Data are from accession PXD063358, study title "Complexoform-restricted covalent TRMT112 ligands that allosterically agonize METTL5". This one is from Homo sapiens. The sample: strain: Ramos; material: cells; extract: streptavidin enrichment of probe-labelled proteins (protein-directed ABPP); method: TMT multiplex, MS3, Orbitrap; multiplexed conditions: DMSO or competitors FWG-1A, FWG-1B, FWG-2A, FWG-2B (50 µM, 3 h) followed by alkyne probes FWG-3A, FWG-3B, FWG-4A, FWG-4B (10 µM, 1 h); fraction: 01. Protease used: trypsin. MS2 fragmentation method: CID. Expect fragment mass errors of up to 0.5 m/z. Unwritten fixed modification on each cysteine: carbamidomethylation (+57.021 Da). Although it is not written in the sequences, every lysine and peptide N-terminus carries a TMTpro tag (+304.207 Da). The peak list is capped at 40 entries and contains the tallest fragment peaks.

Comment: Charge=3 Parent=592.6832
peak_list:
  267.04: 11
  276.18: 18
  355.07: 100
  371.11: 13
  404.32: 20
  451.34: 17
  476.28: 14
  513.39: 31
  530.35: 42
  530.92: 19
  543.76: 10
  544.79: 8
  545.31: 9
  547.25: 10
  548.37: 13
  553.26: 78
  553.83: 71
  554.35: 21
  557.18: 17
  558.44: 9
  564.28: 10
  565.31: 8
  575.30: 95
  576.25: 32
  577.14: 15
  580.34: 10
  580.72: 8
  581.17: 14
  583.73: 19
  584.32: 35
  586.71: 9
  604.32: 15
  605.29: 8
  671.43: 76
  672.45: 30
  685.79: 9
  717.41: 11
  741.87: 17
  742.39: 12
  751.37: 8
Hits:
#1 VPGLPQYLQSLTR	almost certain
Elemental formula: C75[13C]7H135N19[15N]2O22
Precursor error: +0.7 ppm
Intensity explained: 33%
Backbone bonds with an ion: 7 of 12
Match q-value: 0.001
From protein: tRNA (32-2'-O)-methyltransferase regulator THADA (THADA, Q6YHU6)
Residues: 1509-1521
Taxon: Homo sapiens
Measured neutral mass: 1775.028 Da
Marked peaks:
* 276.18 = y2
* 404.32 = b1
* 476.28 = y4
* 530.35 = a3 or b7^2
* 553.26 = y9^2
* 558.44 = b3
* 604.32 = y5
* 605.29 = y5 iso1
* 671.43 = b4
* 672.45 = b4 iso1
* 717.41 = y6